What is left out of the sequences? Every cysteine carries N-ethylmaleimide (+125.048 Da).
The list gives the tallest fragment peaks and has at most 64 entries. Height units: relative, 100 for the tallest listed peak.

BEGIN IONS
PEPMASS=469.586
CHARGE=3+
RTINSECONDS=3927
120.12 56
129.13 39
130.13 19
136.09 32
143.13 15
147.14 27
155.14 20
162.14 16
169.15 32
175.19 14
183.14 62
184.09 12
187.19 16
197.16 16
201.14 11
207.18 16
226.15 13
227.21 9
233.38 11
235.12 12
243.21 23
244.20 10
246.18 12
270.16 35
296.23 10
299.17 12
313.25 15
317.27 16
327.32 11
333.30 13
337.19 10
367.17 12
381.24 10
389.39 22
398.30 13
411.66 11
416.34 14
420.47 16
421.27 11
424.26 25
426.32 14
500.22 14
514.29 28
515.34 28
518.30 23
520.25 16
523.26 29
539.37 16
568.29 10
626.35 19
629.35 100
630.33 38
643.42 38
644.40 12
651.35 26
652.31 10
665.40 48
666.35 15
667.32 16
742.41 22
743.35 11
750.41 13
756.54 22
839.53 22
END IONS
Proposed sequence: (+42.01)-RAPFDLFENKK, probability 85%
Modifications: acetylation on the N-terminus
Formula: C65H99N17O18
Monoisotopic mass: 1405.7354 Da
Matched intensity: 36%
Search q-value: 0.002
Residues whose order the peaks leave open: R1-A2, N9-K10
Interpreted peaks: 120.12 imm F, 129.13 y1-H2O, 147.14 y1, 270.16 b2, 333.30 y5^2+, 367.17 b3, 389.39 y3, 514.29 b4, 518.30 y4, 629.35 b5, 630.33 b5 iso1, 665.40 y5, 666.35 y5 iso1, 742.41 b6, 743.35 b6 iso1

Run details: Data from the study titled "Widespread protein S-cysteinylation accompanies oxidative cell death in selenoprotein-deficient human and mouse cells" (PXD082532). Organisms in this study: Homo sapiens and Mus musculus. Digest: trypsin. The spectra come from Orbitrap Fusion Lumos, and fragmentation was by HCD. Fragment masses are of low resolution, good to about 0.5 m/z.